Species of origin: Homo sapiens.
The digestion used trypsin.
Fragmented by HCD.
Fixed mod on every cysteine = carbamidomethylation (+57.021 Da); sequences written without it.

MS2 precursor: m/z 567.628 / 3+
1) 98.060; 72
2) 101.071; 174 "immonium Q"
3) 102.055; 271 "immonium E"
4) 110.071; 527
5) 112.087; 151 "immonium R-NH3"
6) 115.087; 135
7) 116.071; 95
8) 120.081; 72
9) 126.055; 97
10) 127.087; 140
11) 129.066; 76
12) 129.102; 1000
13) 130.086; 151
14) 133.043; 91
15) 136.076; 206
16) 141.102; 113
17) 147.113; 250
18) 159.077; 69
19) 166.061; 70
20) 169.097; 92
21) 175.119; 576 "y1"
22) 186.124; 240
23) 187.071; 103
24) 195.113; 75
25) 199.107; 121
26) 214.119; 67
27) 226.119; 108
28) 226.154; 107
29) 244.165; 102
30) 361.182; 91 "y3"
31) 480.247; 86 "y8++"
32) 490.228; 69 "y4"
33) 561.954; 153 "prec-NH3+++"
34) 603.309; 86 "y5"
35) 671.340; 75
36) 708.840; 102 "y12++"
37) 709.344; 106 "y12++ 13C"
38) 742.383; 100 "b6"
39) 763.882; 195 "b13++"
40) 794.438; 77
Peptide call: KRAQEEAERLEADR (prob. 90%)
PTMs: none
Calculated mass: 1699.8602 Da
Explained intensity: 33%
Protein: Ezrin (EZR, P15311)
Position in protein: 380-393
Protein's organism: Homo sapiens
Residues whose order the peaks leave open: K1-R2, A3-E6, A7-R9, A12-D13